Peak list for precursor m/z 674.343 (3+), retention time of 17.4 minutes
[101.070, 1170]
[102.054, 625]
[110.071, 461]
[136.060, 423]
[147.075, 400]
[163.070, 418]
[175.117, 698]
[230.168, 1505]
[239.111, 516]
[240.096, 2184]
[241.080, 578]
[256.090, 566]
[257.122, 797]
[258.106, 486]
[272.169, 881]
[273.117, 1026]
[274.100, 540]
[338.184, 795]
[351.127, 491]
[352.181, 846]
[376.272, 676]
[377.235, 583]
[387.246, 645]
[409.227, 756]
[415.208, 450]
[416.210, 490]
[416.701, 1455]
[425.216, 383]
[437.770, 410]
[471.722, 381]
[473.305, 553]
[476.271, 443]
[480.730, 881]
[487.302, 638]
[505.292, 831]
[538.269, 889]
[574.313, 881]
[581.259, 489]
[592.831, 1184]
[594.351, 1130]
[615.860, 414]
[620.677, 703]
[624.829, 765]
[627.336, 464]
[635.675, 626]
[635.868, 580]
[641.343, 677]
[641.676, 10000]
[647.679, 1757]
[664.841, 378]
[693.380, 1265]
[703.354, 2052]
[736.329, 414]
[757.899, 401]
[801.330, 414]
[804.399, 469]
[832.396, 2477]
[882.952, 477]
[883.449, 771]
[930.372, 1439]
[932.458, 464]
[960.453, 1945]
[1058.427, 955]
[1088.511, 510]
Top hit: (+229.16)-K(+229.16)GETVVDT(+79.97)DEHPR
Chance of being right: 99%
Modified residues: a TMT 6/10/11-plex tag on the N-terminus, a TMT 6/10/11-plex tag on K1 and phosphorylation on T8
Elemental formula: C77[13C]8H140N21[15N]2O31P
Theoretical neutral mass: 2020.0032 Da
Cleavages seen: 8 of 12
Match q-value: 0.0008
From protein: Acetyl-CoA acetyltransferase (thlA, P45359)
Protein's organism: Clostridium acetobutylicum
Measured neutral mass: 2020.007 Da
Order taken from the database: K1-E3, V6-D7, T8-D9
Peak assignments:
  175.12 y(1)
  272.17 y(2)
  409.23 y(3)
  538.27 y(4)
  387.25 b(3)++
  437.77 b(4)++
  487.30 b(5)++
  594.35 b(7)++
  736.33 y(6)-H3PO4
  635.87 b(8)-H3PO4++
  693.38 b(9)-H3PO4++
  757.90 b(10)-H3PO4++
  641.68 precursor-H3PO4+++
  102.05 imm E
  110.07 imm H
  230.17 intact tag

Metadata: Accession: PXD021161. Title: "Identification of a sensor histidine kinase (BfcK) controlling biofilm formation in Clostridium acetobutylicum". The biological material was derived from Clostridium acetobutylicum. Recorded for this sample: medium: P2 fermentation medium. The enzyme used for digestion was trypsin. Instrument: Q Exactive; fragmentation: HCD.